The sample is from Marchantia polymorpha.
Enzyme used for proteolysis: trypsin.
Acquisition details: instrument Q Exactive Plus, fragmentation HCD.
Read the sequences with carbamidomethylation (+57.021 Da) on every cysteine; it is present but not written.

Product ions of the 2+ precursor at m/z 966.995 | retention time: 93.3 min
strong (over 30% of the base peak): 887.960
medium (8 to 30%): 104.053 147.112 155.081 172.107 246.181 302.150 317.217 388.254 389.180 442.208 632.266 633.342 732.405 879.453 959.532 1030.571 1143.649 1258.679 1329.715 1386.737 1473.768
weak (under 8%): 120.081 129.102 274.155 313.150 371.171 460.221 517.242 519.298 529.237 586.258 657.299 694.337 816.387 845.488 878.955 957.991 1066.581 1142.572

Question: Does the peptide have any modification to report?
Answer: No, none.

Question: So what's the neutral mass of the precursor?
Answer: 1931.975 Da; that is (m/z − 1.00728) times 2.

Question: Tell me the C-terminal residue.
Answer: Lysine, K.

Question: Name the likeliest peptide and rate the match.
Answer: {"GTPGFSGADLANLVNMAAVK": "99%"}

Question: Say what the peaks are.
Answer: [(104.053, "imm M"), (120.081, "imm F"), (129.102, "y1-18"), (147.112, "y1"), (155.081, "internal PG"), (246.181, "y2"), (302.150, "internal PGF"), (313.150, "b4"), (317.217, "y3"), (388.254, "y4"), (389.180, "internal PGFS"), (442.208, "b5-18"), (460.221, "b5"), (517.242, "internal PGFSGA"), (519.298, "y5"), (529.237, "b6-18"), (586.258, "b7-18"), (633.342, "y6"), (657.299, "b8-18"), (732.405, "y7"), (845.488, "y8"), (878.955, "y18-18^2+"), (879.453, "y18-17^2+"), (887.960, "y18^2+"), (957.991, "p-18^2+"), (959.532, "y9"), (1030.571, "y10"), (1143.649, "y11"), (1258.679, "y12"), (1329.715, "y13"), (1386.737, "y14"), (1473.768, "y15")]

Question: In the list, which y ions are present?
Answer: y1, y2, y3, y4, y5, y6, y7, y8, y9, y10, y11, y12, y13, y14, y15 and y18.

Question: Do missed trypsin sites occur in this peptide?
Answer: No missed sites.